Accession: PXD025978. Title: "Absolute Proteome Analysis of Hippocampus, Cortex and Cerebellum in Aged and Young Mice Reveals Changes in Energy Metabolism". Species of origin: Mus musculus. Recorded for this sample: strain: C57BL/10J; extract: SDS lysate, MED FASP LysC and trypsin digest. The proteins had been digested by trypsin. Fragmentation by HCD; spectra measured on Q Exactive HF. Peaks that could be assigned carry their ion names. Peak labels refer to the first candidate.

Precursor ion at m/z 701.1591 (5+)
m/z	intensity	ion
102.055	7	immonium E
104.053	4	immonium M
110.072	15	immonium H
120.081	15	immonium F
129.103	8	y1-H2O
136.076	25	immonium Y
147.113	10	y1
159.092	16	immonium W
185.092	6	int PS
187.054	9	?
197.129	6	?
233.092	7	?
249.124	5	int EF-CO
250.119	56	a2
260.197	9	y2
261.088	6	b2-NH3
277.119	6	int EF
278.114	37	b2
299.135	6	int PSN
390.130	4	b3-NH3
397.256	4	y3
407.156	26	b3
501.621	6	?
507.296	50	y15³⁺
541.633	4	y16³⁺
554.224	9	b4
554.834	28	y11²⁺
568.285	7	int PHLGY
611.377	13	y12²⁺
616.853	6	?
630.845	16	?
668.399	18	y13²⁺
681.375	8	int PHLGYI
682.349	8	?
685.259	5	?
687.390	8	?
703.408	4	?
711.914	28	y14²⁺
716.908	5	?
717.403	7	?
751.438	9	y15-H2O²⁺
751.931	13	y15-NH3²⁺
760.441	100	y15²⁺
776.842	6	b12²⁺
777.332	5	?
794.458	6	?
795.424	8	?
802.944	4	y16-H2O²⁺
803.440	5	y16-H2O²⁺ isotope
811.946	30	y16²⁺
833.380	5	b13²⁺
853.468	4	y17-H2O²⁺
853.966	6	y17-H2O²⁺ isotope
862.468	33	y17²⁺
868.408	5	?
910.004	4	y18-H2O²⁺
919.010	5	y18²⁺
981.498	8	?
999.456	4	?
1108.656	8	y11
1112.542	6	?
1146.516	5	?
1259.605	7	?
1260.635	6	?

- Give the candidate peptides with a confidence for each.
  1) NYEFMWNPHLGYILTCPSNLGTGLRAGVHIK - high

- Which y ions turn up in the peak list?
  y1, y2, y3, y11, y12, y13, y14, y15, y16, y17 and y18.

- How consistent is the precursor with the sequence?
  The computed m/z is 701.1570; the error is therefore +3.0 ppm.

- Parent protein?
  Creatine kinase B-type (Ckb, Q04447), residues 268 to 298.